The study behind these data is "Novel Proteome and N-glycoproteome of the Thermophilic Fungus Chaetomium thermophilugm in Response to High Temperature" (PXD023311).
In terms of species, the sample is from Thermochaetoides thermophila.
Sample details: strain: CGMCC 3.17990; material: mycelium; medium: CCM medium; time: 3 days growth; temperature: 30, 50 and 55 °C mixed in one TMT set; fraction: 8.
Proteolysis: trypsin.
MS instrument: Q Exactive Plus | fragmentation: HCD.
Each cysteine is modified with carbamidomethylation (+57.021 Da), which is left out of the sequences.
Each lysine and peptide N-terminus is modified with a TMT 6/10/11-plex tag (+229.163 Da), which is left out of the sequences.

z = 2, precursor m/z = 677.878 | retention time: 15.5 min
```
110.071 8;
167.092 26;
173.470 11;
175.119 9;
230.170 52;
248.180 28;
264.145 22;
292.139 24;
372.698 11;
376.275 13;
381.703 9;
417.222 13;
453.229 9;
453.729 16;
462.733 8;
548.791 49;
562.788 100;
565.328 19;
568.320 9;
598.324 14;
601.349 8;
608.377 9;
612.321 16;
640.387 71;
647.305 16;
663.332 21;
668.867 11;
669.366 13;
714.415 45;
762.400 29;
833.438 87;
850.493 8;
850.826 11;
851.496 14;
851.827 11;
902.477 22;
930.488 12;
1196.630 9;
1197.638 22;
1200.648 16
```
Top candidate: QDETLYK
ID confidence: low, 45%
Observed mass: 1353.741 Da
Ion assignments:
```
110.071 8 ?;
167.092 26 ?;
173.470 11 ?;
175.119 9 ?;
230.170 52 tag ion;
248.180 28 ?;
264.145 22 ?;
292.139 24 ?;
372.698 11 ?;
376.275 13 y1;
381.703 9 ?;
417.222 13 ?;
453.229 9 ?;
453.729 16 ?;
462.733 8 ?;
548.791 49 ?;
562.788 100 ?;
565.328 19 ?;
568.320 9 ?;
598.324 14 ?;
601.349 8 ?;
608.377 9 ?;
612.321 16 ?;
640.387 71 ?;
647.305 16 ?;
663.332 21 ?;
668.867 11 p-H2O++;
669.366 13 p-NH3++;
714.415 45 ?;
762.400 29 ?;
833.438 87 ?;
850.493 8 ?;
850.826 11 ?;
851.496 14 ?;
851.827 11 ?;
902.477 22 ?;
930.488 12 ?;
1196.630 9 ?;
1197.638 22 ?;
1200.648 16 ?
```